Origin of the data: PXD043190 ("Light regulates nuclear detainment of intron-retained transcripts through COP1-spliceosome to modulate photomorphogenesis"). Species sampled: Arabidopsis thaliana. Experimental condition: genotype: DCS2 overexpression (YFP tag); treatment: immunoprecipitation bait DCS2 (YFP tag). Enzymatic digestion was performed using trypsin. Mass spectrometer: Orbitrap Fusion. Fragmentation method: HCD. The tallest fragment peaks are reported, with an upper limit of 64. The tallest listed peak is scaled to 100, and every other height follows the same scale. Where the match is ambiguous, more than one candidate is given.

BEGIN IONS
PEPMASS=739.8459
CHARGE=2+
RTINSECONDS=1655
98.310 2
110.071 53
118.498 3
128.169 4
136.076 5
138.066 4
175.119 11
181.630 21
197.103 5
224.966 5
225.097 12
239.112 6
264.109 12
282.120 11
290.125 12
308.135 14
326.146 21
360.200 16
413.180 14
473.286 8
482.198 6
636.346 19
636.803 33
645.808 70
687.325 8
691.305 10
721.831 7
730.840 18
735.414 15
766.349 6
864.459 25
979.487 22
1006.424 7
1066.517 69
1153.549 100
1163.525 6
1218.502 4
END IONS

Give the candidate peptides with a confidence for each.
STHSSDEVYLGQR
P(correct): 0.99
Other possibilities: none close

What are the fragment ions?
y10 1153.549
y11^2 645.808
y9 1066.517
immonium H 110.071
y11-H2O^2 636.803
y7 864.459
y8 979.487
b3 326.146
y5 636.346
precursor-H2O^2 730.840
y3 360.200
y6 735.414
b4 413.180
b3-H2O 308.135
internal-HS 225.097
y1 175.119
y4 473.286
y12-H2O^2 687.325
b9 1006.424
b5-H2O 482.198
internal-TH 239.112
immonium Y 136.076
internal-HS-CO 197.103

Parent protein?
Linoleate 9S-lipoxygenase 1 (LOX1, Q06327), residues 776 to 788; it is shared, with other genes numbering 2.